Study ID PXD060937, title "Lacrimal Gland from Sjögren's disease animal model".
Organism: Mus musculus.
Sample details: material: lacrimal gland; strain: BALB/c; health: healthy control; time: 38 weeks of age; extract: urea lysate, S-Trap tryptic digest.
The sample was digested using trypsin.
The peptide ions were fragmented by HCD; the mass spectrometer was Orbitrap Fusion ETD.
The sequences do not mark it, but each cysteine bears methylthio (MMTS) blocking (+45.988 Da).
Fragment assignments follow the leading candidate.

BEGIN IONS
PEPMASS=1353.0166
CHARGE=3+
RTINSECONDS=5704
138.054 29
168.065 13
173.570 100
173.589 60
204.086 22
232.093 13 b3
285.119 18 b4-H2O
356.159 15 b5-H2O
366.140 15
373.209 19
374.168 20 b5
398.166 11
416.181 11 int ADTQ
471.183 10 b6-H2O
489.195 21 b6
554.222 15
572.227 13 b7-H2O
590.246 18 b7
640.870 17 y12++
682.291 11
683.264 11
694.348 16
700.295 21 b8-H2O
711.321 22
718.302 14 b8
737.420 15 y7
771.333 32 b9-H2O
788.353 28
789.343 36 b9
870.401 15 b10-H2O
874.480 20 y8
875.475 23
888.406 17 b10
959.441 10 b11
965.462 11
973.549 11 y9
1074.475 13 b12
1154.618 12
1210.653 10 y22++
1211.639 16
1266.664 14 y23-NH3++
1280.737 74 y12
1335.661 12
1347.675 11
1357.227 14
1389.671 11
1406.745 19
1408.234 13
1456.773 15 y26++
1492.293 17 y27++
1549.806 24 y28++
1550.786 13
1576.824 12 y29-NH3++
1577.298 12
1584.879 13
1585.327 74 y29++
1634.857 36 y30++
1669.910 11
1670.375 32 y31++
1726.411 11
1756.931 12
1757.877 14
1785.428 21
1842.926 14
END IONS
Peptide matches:
1. SGSAADTQAVADAVTYQ(deam)LGFHSIELNEPPLVHTAASLFK [50%]
2. SGSAADTQAVADAVTYQLGFHSIELN(deam)EPPLVHTAASLFK [25%]
3. anything else [25%]